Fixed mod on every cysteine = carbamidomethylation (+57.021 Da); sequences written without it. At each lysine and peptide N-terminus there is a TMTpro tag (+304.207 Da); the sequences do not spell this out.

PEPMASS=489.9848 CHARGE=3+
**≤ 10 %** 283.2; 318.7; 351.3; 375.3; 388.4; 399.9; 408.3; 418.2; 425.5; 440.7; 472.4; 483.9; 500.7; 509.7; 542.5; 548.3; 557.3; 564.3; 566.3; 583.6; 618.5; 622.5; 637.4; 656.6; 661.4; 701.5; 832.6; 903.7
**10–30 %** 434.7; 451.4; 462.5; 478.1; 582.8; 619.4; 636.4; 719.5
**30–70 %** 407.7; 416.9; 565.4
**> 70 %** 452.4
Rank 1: IISTLANK [99%]
Mods: only the fixed ones; Formula: C54[13C]14H120N12[15N]4O18; Theoretical neutral mass: 1466.9318 Da; Error: +0.6 ppm; Intensity explained: 74%
Fragment matches: 452.4 is b6++; 416.9 is b5++; 565.4 is y2; 407.7 is b5-H2O++; 451.4 is y1; 636.4 is y3; 619.4 is y3-NH3; 719.5 is b4; 548.3 is y2-NH3; 318.7 is y3++; 566.3 is y2 13C; 509.7 is b7++; 832.6 is b5; 283.2 is y2++; 701.5 is b4-H2O; 903.7 is b6; 351.3 is b4-H2O++; 375.3 is y4++; 637.4 is y3 13C

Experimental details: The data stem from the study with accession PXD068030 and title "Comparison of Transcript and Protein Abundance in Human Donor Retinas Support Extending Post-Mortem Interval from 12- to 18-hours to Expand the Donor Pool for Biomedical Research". Sample organism: Homo sapiens. The sample: material: retina (macular punch inferior to fovea); mixed in multiplex: post-mortem interval 12 h and 18 h, 7 donors; fraction: high pH fraction 40% acetonitrile. Proteins were proteolysed with trypsin. The spectra come from Orbitrap Eclipse, and fragmentation was by CID. Fragments were measured at unit resolution, so match them within 0.5 m/z.